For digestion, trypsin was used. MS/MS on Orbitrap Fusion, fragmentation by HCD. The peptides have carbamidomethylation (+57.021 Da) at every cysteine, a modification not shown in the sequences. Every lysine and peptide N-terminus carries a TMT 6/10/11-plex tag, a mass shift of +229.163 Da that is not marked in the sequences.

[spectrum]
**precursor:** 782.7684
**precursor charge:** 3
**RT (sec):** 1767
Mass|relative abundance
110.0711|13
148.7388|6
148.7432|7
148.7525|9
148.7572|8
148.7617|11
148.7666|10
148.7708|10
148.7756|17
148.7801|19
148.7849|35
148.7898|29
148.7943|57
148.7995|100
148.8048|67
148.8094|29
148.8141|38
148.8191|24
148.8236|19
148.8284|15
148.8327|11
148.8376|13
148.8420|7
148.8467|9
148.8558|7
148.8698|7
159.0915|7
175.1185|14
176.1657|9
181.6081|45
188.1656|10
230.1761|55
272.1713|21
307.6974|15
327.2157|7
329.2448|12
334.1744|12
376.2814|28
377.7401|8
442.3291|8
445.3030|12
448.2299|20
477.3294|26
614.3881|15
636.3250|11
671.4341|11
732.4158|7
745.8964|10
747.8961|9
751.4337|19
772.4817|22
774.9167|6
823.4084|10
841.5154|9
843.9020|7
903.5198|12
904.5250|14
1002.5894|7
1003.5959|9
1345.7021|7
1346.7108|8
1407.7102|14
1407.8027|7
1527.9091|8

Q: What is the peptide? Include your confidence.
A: VLTQTMVTSADEGGLHTK, probability 99%

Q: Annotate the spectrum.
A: 376.2814 [y1] | 477.3294 [y2] | 614.3881 [y3] | 307.6974 [y3 2+] | 841.5154 [y6] | 329.2448 [b1] | 442.3291 [b2] | 671.4341 [b4] | 772.4817 [b5] | 903.5198 [b6] | 1002.5894 [b7] | 110.0711 [imm H] | 904.5250 [b6 M+1]

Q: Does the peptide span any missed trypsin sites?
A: None were missed.

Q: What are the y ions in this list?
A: y1, y2, y3 and y6.

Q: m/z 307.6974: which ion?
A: m/z 307.6974 is labelled y3 2+, which refers to the last 3 residues (HTK), charge 2+.